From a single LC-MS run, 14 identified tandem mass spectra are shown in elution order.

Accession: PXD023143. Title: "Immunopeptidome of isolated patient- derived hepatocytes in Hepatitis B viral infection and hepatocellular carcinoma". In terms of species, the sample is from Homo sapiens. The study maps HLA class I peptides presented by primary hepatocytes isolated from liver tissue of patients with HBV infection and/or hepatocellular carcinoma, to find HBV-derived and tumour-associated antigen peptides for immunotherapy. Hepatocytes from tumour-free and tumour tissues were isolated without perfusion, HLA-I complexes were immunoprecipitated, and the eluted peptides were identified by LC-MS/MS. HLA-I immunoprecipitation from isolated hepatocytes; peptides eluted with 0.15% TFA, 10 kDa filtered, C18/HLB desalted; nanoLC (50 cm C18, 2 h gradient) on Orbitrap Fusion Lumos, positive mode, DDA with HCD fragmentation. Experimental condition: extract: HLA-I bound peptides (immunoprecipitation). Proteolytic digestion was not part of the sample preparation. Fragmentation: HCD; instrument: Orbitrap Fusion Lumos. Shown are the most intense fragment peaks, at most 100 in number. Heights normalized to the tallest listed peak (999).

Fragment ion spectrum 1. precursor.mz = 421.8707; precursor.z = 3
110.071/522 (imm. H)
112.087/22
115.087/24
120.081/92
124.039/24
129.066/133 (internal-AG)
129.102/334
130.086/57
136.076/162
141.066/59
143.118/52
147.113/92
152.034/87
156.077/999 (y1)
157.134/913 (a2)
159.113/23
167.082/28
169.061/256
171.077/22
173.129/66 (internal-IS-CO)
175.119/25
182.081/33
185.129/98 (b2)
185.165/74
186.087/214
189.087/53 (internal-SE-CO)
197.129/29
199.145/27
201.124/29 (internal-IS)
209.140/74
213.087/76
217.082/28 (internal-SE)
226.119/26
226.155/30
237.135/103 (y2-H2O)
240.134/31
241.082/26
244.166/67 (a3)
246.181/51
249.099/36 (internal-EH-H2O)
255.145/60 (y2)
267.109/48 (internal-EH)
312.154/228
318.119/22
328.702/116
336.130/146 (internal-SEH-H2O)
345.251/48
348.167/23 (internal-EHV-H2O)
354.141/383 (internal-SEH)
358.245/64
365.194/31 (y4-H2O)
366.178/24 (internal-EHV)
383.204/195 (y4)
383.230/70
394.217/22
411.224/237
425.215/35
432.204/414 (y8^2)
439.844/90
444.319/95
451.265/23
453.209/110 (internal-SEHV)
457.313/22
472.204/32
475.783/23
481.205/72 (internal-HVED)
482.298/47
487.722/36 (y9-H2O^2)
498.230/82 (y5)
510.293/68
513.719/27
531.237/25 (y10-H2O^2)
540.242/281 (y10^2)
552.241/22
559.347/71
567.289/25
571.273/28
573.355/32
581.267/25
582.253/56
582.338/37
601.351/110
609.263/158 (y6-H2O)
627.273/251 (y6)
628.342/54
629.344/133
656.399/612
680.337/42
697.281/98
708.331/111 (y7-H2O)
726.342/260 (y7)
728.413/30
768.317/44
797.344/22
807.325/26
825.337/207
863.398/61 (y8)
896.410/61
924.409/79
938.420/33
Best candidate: AISEHVEDAGVH
Match confidence: 0.99
Mods: none | Cleavages seen: 8 of 11 | Organism: Homo sapiens | Precursor neutral mass: 1262.590 Da | Order taken from the database: A1-I2, S3-E4, A9-G10

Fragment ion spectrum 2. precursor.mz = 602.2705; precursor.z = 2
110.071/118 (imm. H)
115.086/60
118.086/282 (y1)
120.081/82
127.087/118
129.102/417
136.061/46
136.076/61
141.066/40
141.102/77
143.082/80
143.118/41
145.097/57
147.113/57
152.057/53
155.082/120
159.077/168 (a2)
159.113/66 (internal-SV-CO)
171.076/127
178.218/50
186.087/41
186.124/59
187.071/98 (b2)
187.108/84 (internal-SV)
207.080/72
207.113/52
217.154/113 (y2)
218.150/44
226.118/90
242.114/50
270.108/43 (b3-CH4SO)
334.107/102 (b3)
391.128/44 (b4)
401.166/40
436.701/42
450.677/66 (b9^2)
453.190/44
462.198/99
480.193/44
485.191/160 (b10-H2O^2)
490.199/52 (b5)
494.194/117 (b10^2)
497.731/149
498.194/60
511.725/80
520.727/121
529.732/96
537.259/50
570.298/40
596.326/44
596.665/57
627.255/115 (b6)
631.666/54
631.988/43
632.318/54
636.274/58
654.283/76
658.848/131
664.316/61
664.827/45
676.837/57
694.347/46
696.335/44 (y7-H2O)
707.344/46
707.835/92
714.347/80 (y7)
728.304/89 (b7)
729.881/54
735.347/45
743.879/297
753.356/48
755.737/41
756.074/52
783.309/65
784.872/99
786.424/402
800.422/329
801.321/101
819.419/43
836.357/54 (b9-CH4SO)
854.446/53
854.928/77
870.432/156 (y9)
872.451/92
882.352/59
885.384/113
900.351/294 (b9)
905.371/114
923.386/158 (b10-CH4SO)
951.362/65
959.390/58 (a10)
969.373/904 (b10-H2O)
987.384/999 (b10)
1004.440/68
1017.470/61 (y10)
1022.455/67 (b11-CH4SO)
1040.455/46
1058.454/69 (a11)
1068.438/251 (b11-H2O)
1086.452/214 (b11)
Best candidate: DAM[+15.9949]GVHTGDSVV
Match confidence: 0.99
Mods: oxidation on M3 | Cleavages seen: 9 of 11 | Organism: Homo sapiens | Precursor neutral mass: 1202.526 Da | Order taken from the database: D1-A2, G8-D9

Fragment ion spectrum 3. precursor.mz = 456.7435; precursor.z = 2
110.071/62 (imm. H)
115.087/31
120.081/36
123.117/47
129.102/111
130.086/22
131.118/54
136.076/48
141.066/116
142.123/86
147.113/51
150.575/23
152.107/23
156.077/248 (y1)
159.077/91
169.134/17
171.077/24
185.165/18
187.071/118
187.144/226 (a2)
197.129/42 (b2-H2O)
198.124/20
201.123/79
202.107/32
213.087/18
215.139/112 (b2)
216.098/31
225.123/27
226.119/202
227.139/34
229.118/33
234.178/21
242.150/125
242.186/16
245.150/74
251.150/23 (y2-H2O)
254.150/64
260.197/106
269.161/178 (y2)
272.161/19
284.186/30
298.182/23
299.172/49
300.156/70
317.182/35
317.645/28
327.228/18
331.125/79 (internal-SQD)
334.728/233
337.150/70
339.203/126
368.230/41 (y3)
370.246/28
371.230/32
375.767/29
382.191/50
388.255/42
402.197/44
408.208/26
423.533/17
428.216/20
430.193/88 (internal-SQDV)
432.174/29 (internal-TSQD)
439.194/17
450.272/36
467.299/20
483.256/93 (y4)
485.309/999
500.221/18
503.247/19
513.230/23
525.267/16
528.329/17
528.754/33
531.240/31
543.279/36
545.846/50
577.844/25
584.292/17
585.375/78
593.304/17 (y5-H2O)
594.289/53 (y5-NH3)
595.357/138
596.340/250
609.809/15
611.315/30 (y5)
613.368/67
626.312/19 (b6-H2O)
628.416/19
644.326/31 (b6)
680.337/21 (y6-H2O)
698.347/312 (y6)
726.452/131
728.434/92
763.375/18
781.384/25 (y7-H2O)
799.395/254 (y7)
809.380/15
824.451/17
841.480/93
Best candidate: ITSQDVLH
Match confidence: 0.99
Mods: none | Cleavages seen: 7 of 7 | Organism: Homo sapiens | Precursor neutral mass: 911.472 Da | Order taken from the database: none

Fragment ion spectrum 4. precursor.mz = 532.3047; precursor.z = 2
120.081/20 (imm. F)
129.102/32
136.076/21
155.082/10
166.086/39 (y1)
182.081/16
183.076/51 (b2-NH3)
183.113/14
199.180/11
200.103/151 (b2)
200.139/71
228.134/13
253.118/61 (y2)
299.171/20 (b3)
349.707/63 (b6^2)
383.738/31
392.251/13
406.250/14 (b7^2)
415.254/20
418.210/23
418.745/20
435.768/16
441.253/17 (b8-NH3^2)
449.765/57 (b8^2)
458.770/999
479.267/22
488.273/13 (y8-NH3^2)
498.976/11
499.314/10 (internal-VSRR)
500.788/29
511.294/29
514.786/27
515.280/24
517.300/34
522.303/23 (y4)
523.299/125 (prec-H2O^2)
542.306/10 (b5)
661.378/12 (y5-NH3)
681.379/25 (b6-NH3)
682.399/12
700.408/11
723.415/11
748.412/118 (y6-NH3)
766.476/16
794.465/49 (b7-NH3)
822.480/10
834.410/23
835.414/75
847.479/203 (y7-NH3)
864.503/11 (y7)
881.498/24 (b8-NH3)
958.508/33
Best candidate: AQVSRRISF
Match confidence: 0.99
Mods: none | Cleavages seen: 6 of 8 | Organism: Homo sapiens | Precursor neutral mass: 1062.595 Da | Order taken from the database: A1-Q2, S4-R5

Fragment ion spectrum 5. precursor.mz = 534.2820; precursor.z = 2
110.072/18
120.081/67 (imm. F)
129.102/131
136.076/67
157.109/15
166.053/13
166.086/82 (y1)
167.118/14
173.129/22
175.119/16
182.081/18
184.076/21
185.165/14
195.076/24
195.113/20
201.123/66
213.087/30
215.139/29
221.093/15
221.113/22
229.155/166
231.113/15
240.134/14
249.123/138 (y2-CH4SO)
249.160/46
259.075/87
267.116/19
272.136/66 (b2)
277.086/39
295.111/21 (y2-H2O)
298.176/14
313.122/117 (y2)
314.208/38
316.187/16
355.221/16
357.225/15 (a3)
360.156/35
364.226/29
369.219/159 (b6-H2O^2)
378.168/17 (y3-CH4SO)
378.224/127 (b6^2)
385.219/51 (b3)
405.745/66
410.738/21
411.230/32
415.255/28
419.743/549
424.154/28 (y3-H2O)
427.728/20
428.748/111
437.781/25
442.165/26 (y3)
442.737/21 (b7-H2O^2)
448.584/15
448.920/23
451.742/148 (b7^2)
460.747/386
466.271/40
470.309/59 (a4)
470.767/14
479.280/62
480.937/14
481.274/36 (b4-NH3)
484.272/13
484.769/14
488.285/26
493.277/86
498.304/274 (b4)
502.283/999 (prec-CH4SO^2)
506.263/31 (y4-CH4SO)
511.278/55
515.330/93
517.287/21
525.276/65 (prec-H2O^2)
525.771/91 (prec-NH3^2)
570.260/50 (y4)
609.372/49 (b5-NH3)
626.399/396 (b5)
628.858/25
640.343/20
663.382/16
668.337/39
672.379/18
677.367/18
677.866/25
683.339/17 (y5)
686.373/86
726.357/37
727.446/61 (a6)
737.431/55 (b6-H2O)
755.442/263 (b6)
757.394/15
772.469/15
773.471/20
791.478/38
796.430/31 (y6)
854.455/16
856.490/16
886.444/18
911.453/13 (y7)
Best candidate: RDILKEM[+15.9949]F
Match confidence: 0.99
Mods: oxidation on M7 | Cleavages seen: 7 of 7 | Organism: Homo sapiens | Precursor neutral mass: 1066.549 Da | Order taken from the database: none

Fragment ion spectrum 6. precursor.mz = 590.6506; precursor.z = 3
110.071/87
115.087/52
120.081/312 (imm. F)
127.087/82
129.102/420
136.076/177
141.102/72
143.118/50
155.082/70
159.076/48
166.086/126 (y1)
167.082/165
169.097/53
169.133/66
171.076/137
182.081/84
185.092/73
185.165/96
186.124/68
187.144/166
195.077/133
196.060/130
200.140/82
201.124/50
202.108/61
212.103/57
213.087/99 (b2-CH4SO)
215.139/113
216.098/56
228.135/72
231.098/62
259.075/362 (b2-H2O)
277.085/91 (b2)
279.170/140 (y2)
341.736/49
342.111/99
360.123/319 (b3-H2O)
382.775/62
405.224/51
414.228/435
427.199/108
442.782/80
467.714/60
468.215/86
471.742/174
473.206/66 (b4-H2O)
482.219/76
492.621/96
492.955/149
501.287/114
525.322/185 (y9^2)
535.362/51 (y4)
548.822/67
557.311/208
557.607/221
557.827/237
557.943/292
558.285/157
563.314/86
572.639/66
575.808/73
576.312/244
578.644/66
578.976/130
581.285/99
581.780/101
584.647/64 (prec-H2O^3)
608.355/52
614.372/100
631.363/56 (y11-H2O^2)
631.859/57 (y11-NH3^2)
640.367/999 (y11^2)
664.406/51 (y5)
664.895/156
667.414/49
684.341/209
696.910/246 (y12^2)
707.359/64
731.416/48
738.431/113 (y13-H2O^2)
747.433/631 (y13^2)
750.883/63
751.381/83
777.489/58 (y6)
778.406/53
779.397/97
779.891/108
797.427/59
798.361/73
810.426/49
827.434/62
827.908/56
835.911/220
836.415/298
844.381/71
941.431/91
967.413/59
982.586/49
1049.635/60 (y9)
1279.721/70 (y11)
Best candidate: EM[+15.9949]TLTEGSKLEKKLF
Match confidence: 0.99
Mods: oxidation on M2 | Cleavages seen: 9 of 14 | Organism: Homo sapiens | Precursor neutral mass: 1768.930 Da | Order taken from the database: E1-M2, T5-E6, G7-K9

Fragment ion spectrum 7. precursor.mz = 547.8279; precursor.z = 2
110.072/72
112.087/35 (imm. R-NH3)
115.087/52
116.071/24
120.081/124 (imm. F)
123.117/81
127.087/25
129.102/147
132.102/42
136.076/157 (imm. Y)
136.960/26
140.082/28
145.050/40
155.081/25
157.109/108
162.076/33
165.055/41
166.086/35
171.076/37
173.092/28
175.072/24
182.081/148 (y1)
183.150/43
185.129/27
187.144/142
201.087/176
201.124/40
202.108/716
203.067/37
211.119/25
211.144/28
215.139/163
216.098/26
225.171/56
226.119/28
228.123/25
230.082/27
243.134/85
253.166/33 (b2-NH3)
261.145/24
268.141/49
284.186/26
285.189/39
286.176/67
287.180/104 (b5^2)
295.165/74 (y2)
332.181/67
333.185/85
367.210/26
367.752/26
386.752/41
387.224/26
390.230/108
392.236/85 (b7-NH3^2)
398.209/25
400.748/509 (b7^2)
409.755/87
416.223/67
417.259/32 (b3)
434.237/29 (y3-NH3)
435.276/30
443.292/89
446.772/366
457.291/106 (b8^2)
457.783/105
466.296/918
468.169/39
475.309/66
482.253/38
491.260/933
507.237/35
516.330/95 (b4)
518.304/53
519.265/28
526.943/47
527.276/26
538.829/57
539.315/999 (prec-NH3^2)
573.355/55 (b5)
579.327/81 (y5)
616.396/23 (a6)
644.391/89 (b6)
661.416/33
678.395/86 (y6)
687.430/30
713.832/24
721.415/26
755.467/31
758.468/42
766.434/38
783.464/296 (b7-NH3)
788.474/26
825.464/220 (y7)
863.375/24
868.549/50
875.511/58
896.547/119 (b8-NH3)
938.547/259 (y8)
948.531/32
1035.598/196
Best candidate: RLFVGARIY
Match confidence: 0.99
Mods: none | Cleavages seen: 8 of 8 | Organism: Homo sapiens | Precursor neutral mass: 1093.641 Da | Order taken from the database: none

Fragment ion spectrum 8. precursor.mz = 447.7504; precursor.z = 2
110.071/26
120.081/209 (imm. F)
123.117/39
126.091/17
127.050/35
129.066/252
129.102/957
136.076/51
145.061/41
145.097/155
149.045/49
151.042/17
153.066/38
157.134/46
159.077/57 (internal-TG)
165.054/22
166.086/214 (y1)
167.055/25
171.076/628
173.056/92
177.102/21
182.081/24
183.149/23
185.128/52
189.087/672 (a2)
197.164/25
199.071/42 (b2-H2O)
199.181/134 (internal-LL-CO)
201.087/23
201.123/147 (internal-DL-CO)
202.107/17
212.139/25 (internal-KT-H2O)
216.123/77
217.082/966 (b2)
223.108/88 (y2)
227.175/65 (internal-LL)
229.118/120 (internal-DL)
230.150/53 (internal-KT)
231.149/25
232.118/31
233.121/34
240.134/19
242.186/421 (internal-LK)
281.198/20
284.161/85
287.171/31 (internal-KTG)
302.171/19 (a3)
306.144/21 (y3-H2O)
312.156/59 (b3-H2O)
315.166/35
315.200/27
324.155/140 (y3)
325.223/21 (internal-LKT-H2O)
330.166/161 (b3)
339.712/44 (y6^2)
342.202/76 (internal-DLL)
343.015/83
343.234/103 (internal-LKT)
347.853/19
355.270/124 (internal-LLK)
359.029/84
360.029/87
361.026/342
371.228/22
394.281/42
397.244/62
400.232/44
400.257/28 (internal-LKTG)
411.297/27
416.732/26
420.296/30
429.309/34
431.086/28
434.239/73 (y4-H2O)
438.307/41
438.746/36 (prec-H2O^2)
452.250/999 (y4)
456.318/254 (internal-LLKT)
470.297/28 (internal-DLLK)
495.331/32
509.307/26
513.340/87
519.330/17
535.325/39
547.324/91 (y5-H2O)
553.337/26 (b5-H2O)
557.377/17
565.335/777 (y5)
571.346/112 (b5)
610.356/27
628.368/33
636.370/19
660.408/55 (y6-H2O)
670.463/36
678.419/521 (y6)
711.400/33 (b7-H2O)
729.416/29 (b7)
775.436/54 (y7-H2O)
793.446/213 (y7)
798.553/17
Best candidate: TDLLKTGF
Match confidence: 0.99
Mods: none | Cleavages seen: 7 of 7 | Organism: Homo sapiens | Precursor neutral mass: 893.486 Da | Order taken from the database: none

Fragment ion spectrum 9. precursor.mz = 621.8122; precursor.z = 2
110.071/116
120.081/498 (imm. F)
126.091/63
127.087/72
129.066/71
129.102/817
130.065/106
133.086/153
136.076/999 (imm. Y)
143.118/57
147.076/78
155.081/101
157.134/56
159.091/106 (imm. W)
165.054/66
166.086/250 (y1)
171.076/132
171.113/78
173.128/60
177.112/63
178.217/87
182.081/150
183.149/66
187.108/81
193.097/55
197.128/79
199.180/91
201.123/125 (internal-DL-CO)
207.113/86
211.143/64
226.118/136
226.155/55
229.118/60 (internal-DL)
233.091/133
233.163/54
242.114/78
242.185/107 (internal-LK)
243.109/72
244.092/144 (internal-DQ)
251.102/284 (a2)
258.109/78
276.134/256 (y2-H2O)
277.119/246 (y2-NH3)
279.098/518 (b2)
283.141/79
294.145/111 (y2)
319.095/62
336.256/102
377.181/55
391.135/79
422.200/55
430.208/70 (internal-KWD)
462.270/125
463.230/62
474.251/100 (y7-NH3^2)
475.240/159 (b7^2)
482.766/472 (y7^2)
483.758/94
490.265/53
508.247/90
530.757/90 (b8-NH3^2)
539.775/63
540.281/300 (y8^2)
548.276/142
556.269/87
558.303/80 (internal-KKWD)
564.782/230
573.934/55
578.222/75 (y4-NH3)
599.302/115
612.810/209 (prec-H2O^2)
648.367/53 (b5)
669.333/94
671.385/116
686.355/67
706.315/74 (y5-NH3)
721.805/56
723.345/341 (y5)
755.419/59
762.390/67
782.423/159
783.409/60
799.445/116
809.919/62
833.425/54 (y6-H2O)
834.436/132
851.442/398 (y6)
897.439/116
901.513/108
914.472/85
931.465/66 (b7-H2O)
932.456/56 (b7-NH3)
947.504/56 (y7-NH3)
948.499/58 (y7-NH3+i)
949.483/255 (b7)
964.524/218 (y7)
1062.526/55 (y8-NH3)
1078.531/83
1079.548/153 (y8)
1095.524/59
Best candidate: YDLKKWDQF
Match confidence: 0.99
Mods: none | Cleavages seen: 7 of 8 | Precursor neutral mass: 1241.610 Da | Order taken from the database: W6-D7

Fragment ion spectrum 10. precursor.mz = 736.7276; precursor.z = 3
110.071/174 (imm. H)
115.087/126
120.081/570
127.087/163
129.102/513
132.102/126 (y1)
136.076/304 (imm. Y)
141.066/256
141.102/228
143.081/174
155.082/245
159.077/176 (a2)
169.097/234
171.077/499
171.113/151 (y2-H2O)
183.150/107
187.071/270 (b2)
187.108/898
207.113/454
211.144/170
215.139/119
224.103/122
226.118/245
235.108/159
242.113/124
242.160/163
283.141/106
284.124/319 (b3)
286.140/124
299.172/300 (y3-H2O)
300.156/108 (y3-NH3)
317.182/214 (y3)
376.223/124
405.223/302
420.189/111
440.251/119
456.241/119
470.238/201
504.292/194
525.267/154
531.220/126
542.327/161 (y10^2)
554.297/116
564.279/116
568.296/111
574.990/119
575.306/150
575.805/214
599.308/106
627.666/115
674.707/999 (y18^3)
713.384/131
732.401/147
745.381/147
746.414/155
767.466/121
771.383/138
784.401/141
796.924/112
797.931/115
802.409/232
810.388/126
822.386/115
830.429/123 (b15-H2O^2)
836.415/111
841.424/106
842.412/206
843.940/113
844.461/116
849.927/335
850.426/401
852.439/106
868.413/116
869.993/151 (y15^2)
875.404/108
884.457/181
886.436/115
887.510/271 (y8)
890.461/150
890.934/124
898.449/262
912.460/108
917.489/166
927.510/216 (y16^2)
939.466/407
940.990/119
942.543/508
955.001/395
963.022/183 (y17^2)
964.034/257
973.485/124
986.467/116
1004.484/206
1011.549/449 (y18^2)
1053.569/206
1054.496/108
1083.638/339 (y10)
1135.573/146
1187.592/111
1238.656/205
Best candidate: ADPADYNKIHPVDKLTIQGL
Match confidence: 0.90
Mods: none | Cleavages seen: 8 of 19 | Organism: Homo sapiens | Precursor neutral mass: 2207.161 Da | Order taken from the database: A1-D2, Y6-H10, P11-V12, D13-I17, Q18-G19

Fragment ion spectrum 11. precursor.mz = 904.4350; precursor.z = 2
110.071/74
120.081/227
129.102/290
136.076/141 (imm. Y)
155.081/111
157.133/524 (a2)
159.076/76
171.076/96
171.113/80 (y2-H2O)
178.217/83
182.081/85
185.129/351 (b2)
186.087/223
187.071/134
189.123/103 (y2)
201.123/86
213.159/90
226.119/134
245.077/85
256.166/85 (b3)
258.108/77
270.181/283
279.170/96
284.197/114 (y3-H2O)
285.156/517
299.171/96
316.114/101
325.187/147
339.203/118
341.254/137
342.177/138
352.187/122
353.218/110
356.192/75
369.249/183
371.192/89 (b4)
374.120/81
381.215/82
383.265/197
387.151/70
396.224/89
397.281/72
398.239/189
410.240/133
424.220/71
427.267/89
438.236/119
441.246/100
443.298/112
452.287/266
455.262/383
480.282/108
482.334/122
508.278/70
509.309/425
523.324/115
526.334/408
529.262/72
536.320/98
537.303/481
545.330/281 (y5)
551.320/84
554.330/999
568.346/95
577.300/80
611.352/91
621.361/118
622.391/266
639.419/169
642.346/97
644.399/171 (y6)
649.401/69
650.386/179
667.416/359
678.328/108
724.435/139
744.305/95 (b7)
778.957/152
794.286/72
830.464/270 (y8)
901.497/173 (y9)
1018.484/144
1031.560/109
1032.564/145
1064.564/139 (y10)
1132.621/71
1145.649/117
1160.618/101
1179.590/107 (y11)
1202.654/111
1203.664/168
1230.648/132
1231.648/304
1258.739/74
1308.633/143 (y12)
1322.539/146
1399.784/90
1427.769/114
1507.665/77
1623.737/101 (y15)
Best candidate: AIADEEDYAGEVKDLGL
Match confidence: 0.99
Mods: none | Cleavages seen: 11 of 16 | Organism: Homo sapiens | Precursor neutral mass: 1806.855 Da | Order taken from the database: A1-I2, G10-E11, K13-L15, G16-L17

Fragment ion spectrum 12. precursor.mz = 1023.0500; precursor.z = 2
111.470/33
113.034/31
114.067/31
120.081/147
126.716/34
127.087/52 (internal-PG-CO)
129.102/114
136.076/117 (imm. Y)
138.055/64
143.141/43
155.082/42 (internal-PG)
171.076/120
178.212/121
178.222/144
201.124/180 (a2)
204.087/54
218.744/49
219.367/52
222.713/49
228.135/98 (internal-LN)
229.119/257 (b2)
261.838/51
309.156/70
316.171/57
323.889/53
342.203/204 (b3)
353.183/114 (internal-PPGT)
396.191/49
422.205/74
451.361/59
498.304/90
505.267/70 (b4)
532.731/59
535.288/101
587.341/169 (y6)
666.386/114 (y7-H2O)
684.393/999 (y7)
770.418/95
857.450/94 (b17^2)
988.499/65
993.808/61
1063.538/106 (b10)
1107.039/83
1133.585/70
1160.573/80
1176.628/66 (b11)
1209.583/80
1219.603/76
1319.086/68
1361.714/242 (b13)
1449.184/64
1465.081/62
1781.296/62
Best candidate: DILYSGSQKALNAPPGTSLI
Match confidence: 0.90
Mods: none | Cleavages seen: 8 of 19 | Organism: Homo sapiens | Precursor neutral mass: 2044.085 Da | Order taken from the database: D1-I2, S5-A10, N12-A13, P15-T17, S18-I20

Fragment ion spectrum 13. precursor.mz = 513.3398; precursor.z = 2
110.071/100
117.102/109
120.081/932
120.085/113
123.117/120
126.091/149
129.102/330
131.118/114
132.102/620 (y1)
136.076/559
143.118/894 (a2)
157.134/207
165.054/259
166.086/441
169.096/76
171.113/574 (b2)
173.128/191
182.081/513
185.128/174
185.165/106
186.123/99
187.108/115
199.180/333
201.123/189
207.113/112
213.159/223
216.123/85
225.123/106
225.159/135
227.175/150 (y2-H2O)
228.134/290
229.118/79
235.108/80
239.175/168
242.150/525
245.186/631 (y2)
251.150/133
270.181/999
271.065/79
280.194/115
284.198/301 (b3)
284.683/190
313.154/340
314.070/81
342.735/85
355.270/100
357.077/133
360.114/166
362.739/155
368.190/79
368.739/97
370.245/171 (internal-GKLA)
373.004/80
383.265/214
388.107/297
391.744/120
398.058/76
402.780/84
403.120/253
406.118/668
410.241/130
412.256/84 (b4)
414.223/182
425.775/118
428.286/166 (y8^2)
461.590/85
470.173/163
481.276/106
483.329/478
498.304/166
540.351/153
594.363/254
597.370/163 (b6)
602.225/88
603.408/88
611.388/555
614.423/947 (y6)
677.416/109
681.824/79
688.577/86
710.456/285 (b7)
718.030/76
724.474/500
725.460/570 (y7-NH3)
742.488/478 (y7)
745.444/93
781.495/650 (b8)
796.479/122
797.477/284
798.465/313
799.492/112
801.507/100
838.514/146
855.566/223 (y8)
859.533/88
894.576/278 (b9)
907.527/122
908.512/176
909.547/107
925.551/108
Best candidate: GLLQGKLALL
Match confidence: 0.99
Mods: none | Cleavages seen: 7 of 9 | Organism: Homo sapiens | Precursor neutral mass: 1024.665 Da | Order taken from the database: G1-L2, G5-K6

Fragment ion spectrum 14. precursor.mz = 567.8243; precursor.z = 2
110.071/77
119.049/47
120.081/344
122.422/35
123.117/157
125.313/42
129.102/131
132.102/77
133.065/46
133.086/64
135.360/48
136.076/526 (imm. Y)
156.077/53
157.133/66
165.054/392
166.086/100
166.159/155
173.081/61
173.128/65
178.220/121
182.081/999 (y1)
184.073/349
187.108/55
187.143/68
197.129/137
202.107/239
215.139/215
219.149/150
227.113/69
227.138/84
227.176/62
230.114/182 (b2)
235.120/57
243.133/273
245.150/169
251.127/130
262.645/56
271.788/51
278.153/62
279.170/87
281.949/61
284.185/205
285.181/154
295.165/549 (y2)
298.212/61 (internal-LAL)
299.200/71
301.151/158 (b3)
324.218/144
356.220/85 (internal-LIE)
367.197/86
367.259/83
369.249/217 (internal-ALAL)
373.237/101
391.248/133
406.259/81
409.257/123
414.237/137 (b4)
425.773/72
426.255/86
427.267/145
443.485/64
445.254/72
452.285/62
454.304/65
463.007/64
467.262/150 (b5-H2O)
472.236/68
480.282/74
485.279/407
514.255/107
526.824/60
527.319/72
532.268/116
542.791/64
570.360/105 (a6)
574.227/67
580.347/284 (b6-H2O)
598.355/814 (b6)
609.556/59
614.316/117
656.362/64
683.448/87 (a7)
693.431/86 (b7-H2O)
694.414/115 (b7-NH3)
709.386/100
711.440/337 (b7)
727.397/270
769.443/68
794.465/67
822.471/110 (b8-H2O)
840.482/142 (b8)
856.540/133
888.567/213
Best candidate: TQALALIELY
Match confidence: 0.99
Mods: none | Cleavages seen: 7 of 9 | Precursor neutral mass: 1133.634 Da | Order taken from the database: T1-Q2, A5-L6